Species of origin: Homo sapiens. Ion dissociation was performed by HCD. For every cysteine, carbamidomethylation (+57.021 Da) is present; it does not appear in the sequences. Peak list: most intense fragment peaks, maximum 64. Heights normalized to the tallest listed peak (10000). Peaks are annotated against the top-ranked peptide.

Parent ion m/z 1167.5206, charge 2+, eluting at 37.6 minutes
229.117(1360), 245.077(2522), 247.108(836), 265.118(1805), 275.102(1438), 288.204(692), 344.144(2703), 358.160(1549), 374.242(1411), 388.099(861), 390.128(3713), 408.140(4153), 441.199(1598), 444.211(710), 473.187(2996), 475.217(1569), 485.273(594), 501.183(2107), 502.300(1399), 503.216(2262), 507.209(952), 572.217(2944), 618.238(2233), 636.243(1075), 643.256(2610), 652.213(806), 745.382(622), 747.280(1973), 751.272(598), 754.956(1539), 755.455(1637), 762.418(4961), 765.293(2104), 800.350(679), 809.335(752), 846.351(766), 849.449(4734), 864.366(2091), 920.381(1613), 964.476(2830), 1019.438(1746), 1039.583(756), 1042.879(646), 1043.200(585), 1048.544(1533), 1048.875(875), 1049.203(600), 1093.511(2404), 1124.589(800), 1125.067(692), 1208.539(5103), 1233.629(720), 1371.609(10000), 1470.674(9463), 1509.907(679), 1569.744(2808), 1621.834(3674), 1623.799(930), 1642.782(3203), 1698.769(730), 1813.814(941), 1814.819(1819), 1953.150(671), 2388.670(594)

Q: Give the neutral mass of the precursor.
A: 2333.027 Da, the result of (m/z minus 1.00728) times 2.

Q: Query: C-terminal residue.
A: The residue is lysine (K).

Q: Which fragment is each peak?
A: {"229.117": "internal-DI", "245.077": "internal-DE", "265.118": "a2+", "275.102": "b2-H2O+", "344.144": "internal-DID", "358.160": "internal-IDE", "374.242": "y3+", "390.128": "b3-H2O+", "408.140": "b3+", "473.187": "internal-DIDE", "485.273": "y4-NH3+", "502.300": "y4+", "503.216": "b4-H2O+", "507.209": "internal-YDID", "618.238": "b5-H2O+", "636.243": "b5+", "745.382": "y6-NH3+", "747.280": "b6-H2O+", "762.418": "y6+", "765.293": "b6+", "846.351": "b7-H2O+", "849.449": "y7+", "864.366": "b7+", "964.476": "y8+", "1093.511": "y9+", "1208.539": "y10+", "1371.609": "y11+", "1470.674": "y12+", "1569.744": "y13+", "1698.769": "y14+", "1813.814": "y15+", "1814.819": "y15+ isotope"}

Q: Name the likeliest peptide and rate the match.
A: EYDIDEVVYDEDSPYQNIK 99%

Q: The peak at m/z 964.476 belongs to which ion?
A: The peak at m/z 964.476 is assigned to y8+, which represents the last 8 residues (DSPYQNIK), charge 1+.

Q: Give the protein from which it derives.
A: Spermine synthase (SMS, P52788), residues 133 to 151.

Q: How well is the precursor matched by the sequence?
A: A theoretical m/z of 1167.5184 puts the error at +1.9 ppm.